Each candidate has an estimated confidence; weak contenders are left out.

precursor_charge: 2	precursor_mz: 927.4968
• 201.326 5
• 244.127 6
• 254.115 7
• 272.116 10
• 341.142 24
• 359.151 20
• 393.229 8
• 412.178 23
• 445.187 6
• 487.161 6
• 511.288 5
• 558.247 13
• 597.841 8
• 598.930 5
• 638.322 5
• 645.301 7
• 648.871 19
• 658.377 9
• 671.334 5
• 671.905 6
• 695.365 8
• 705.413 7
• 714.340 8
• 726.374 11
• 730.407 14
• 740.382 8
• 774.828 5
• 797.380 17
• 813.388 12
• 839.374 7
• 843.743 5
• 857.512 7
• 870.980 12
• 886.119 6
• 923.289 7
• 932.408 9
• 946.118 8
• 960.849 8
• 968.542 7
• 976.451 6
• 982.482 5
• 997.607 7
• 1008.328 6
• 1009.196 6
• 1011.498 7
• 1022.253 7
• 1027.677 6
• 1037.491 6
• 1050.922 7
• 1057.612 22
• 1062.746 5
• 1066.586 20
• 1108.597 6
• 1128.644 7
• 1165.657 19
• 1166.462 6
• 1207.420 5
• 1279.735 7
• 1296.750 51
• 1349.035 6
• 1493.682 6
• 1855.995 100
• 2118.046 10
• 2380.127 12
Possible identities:
1. [Acetyl]-ASASAQPAALSAEQAKVVL (prob. 90%)
PTMs: acetylation on the N-terminus | Elemental formula: C80H136N22O28 | Backbone bonds with an ion: 6 of 18 | Protein: Protein C10 (Grcc10, O35127) | Protein positions: 2-20 | Species: Mus musculus | Precursor neutral mass: 1852.979 Da
Fragment matches:
| m/z | ion |
|---|---|
| 857.512 | y8 |
| 1057.612 | y10 |
| 1128.644 | y11 |
| 1296.750 | y13 |
| 648.871 | y13 2+ |
| 870.980 | y18 2+ |
| 359.151 | b4 |
| 558.247 | b6 |
| 797.380 | b9 |
| 1279.735 | y13-NH3 |
| 254.115 | b3-H2O |
| 341.142 | b4-H2O |
| 412.178 | b5-H2O |
| 244.127 | a3 |

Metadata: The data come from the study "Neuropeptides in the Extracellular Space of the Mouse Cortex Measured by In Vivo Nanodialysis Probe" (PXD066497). Organism of origin: Mus musculus. Neuropeptides in the extracellular space of mouse primary somatosensory cortex were sampled in vivo with a membrane-free silicon nanodialysis probe and analysed by LC-MS (DDA-PASEF discovery, PRM-PASEF targeted). Somatosensory cortex tissue extracts were analysed by DDA to build a spectral library and to compare peptides with local mRNA expression. The peptides were measured without protease digestion. MS used: timsTOF Pro.